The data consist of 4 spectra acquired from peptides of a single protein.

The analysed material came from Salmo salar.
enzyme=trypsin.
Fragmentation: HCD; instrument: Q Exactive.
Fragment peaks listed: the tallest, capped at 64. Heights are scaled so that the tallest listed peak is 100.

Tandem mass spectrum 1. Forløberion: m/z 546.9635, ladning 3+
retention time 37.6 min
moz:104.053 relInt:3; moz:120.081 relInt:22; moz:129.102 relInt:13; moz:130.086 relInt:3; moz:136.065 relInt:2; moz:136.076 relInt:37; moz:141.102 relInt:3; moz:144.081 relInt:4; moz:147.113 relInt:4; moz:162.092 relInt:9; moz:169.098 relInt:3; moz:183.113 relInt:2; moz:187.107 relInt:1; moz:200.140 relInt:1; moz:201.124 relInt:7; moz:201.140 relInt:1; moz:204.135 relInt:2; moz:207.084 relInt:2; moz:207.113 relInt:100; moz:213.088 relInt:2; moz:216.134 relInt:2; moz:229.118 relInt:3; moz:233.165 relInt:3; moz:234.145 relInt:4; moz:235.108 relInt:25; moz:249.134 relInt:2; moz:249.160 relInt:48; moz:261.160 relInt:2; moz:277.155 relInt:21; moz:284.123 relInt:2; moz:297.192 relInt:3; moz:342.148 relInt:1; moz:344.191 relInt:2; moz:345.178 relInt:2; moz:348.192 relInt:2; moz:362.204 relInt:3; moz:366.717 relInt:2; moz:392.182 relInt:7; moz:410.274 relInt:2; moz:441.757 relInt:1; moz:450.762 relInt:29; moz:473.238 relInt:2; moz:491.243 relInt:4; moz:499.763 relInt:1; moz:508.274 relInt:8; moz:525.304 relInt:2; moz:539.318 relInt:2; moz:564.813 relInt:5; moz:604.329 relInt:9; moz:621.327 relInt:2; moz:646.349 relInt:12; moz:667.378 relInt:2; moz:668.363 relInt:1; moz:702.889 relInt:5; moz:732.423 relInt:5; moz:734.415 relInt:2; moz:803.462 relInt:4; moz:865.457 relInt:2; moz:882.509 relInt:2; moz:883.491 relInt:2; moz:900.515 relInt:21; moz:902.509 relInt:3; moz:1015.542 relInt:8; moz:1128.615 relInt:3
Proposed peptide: SFIYIDPAKIEQSK
Reliability: secure
Not ruled out: none
Fragment annotation: immonium F (120.081), y1-H2O (129.102), y1-NH3 (130.086), immonium Y (136.076), internal-PA-CO (141.102), y1 (147.113), internal-PA (169.098), internal-AK (200.140), internal-ID-CO (201.124), a2 (207.113), internal-DP (213.088), y2-H2O (216.134), internal-ID (229.118), internal-FI-CO (233.165), y2 (234.145), b2 (235.108), internal-IY-CO (249.160), internal-FI (261.160), internal-IY (277.155), internal-DPA (284.123), internal-PAK (297.192), y3-H2O (344.191), y3-NH3 (345.178), b3 (348.192), y3 (362.204), y6++ (366.717), internal-YID (392.182), internal-PAKI (410.274), y8-H2O++ (441.757), y8++ (450.762), y4-H2O (473.238), y4 (491.243), y9-NH3++ (499.763), y9++ (508.274), internal-PAKIE (539.318), y10++ (564.813), y5 (604.329), y11++ (646.349), internal-PAKIEQ (667.378), y12++ (702.889), y6 (732.423), y7 (803.462), y8-H2O (882.509), y8-NH3 (883.491), y8 (900.515), y9 (1015.542), y10 (1128.615)

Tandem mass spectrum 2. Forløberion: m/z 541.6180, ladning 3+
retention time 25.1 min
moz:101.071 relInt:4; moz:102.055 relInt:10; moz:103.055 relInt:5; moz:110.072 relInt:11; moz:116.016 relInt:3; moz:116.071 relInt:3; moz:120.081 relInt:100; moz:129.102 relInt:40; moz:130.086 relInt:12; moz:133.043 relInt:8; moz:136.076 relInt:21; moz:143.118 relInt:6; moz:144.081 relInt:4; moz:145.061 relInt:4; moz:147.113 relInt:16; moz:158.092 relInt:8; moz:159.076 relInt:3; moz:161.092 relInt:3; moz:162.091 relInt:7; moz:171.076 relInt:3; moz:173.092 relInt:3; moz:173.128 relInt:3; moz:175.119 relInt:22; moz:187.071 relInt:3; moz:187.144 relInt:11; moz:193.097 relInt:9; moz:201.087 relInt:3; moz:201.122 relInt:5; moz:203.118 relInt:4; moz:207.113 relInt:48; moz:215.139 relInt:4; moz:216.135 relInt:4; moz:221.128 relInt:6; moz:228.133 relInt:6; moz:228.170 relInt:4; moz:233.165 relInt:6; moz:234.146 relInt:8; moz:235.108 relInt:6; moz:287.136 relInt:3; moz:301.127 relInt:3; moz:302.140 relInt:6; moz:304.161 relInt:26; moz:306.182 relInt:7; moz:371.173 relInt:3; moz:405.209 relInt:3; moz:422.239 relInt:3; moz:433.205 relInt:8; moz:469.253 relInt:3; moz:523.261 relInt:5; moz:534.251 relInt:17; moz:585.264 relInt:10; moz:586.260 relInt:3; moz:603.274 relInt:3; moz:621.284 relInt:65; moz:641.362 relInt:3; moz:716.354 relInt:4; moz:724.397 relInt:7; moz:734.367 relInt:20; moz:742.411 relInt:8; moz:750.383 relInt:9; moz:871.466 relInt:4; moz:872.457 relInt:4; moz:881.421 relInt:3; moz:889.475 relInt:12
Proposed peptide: VKVQGETFLSTEER
Reliability: secure
Not ruled out: none
Fragment annotation: immonium Q (101.071), immonium E (102.055), immonium F (120.081), y1-NH3 (158.092), internal-GE-CO (159.076), internal-LS-CO (173.128), y1 (175.119), internal-GE (187.071), internal-LS (201.122), internal-VQ (228.133), b2 (228.170), y2-NH3 (287.136), y5-H2O++ (302.140), y2 (304.161), y3 (433.205), y4 (534.251), y5-H2O (603.274), y5 (621.284), b6 (641.362), y6-H2O (716.354), b7-H2O (724.397), y6 (734.367), b7 (742.411), b8-H2O (871.466), b8-NH3 (872.457), b8 (889.475)

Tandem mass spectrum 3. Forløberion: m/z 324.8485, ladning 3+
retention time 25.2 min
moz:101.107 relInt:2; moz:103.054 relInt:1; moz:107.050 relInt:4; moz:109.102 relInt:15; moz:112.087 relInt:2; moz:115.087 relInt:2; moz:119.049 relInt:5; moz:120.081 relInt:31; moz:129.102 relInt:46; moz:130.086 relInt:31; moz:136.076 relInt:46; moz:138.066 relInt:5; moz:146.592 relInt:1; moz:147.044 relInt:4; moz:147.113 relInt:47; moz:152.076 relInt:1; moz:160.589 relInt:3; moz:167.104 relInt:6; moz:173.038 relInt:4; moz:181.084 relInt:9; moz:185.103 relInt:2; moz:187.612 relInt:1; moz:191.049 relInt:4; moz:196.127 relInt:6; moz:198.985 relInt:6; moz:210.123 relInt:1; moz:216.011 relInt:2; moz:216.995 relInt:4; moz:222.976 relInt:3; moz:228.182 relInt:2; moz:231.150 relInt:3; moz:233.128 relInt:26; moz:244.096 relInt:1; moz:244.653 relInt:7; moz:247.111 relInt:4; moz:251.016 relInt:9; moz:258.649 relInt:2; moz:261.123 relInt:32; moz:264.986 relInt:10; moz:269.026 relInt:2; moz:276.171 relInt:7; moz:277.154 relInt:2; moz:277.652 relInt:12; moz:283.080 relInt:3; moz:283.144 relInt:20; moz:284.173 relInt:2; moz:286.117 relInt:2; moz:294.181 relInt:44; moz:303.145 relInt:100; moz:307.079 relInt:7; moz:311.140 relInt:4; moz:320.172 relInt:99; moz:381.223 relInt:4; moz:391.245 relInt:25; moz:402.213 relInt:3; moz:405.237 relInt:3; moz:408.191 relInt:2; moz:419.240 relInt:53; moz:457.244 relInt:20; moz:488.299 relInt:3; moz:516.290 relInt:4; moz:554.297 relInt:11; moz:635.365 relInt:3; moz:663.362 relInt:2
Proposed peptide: YRVPYFK
Reliability: secure
Not ruled out: none
Fragment annotation: immonium K (101.107), immonium R-NH3 (112.087), immonium F (120.081), y1-H2O (129.102), y1-NH3 (130.086), immonium Y (136.076), y1 (147.113), b2-NH3++ (152.076), b2++ (160.589), b3++ (210.123), internal-PY-CO (233.128), b4++ (258.649), internal-PY (261.123), y2-H2O (276.171), y2-NH3 (277.154), y4++ (277.652), internal-YF-CO (283.144), y2 (294.181), b2-NH3 (303.145), internal-YF (311.140), b2 (320.172), a3 (391.245), b3-NH3 (402.213), y6++ (405.237), internal-PYF (408.191), b3 (419.240), y3 (457.244), a4 (488.299), b4 (516.290), y4 (554.297)

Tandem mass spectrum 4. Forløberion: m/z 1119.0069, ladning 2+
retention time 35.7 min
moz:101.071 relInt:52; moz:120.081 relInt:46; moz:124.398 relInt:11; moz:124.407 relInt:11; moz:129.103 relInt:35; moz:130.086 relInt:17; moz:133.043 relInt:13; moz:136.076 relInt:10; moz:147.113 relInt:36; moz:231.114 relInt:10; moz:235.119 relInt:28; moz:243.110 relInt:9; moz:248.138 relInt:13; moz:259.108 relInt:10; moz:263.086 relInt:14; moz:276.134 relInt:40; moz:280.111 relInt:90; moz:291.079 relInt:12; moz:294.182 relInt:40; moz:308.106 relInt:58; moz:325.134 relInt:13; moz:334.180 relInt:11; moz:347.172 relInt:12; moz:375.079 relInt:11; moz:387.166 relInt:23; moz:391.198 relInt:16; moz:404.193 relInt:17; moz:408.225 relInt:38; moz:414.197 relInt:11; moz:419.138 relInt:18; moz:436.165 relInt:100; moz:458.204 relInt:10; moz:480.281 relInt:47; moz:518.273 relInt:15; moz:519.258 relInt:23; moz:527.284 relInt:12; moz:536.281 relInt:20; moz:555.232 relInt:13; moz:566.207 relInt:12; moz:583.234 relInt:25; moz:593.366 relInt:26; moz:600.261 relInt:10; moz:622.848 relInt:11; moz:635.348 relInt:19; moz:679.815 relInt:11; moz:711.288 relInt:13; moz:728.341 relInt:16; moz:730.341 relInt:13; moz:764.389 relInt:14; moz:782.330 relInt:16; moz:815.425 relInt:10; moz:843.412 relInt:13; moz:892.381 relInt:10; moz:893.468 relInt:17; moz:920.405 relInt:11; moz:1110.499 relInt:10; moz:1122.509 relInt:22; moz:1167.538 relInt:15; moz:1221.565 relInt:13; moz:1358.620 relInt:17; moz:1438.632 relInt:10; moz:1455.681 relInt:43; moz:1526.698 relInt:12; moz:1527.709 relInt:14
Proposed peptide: C(+57.02)FQFQAPHVENDEVQNFK
Reliability: secure
Not ruled out: none
Fragment annotation: immonium Q (101.071), immonium F (120.081), y1-H2O (129.103), y1-NH3 (130.086), a1 (133.043), y1 (147.113), internal-PH (235.119), internal-QN (243.110), internal-FQ-CO (248.138), internal-FQ (276.134), a2 (280.111), y2 (294.182), b2 (308.106), internal-FQA (347.172), y3-NH3 (391.198), internal-QFQ (404.193), y3 (408.225), b3-NH3 (419.138), b3 (436.165), y4-H2O (518.273), y4-NH3 (519.258), y4 (536.281), b4-NH3 (566.207), b4 (583.234), y5 (635.348), y11++ (679.815), b5 (711.288), y12++ (728.341), y6 (764.389), b6 (782.330), prec-NH3++ (1110.499), y9 (1122.509), y10 (1221.565), b11 (1358.620), y12-NH3 (1438.632), y12 (1455.681), y13 (1526.698), y13 iso1 (1527.709)

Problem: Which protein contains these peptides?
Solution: Alpha-2-macroglobulin (LOC106580921, A0A1S3NRT6).

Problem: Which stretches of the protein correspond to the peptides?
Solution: CFQFQAPHVENDEVQNFK (85-102), VKVQGETFLSTEER (103-116), YRVPYFK (446-452), SFIYIDPAKIEQSK (1065-1078).

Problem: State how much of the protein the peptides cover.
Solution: Of the 1461 residues in the protein, the peptides cover 53, or 4%.